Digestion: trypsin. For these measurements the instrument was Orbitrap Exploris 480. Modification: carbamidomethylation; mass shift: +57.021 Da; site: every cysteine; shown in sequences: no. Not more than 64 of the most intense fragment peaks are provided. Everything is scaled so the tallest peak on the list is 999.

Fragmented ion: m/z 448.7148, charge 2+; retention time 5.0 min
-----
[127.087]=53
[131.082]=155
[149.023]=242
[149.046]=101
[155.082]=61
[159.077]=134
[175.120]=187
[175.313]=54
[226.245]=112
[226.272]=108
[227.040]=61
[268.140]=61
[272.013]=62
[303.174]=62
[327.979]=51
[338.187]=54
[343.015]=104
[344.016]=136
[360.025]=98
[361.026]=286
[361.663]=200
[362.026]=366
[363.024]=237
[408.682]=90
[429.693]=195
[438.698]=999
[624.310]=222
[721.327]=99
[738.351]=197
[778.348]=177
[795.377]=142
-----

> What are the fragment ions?
131.082,a2+
159.077,b2+
175.120,y1+
338.187,y2+
624.310,y5+
721.327,y6-NH3+
738.351,y6+
778.348,y7-NH3+
795.377,y7+

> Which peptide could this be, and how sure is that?
TGNGQTYR
Certainty: 0.99

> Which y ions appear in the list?
y1, y2, y5, y6 and y7.

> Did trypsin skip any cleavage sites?
Missed sites: 0.

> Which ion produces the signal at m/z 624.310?
Peak at m/z 624.310, assigned y5+: the last 5 residues (GQTYR), charge 1+.